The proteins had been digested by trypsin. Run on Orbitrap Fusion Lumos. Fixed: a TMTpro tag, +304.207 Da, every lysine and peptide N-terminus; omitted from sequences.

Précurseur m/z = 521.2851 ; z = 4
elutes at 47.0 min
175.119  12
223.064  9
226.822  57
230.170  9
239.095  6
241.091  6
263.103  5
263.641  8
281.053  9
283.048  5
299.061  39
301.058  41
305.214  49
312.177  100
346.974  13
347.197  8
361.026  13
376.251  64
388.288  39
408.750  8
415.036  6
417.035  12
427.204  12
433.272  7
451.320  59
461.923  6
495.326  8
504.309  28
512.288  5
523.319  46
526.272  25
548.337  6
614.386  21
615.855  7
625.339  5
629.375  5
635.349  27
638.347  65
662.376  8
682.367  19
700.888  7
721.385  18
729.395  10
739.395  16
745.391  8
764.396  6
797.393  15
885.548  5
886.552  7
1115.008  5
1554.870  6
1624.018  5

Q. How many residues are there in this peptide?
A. Its length is 13 residues.

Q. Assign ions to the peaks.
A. y(1) +R = 175.119; y(2) +H = 312.177; y(3) +D = 427.204; y(4) +V = 526.272; y(4)^2 = 263.641; y(5) +V = 625.339; y(6) +G = 682.367; y(7) +D = 797.393; b(1) +A = 376.251; b(2) +F = 523.319; b(3) +D = 638.347; b(4) +T = 739.395; b(7)^2 +NKD = 700.888; b(8)^2 +G = 729.395; b(4)-18 = 721.385; a(2) = 495.326; internal-FD = 263.103; internal-KD = 548.337; internal-NKD = 662.376; intact tag = 305.214

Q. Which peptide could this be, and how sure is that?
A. AFDTNKDGVVDHR
P(correct): 99%

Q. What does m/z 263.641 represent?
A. The ion observed at m/z 263.641 is y(4)^2. It represents the last 4 residues (VDHR), charge 2+.

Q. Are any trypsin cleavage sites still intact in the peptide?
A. The peptide has 1, after K6.

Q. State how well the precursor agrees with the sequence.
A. The theoretical value, m/z 521.2861, yields a relative error of -1.8 ppm.

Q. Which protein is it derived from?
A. Hemolysin-type calcium binding protein / bacteriocin (frpC, Q6ML14), residues 320 to 332.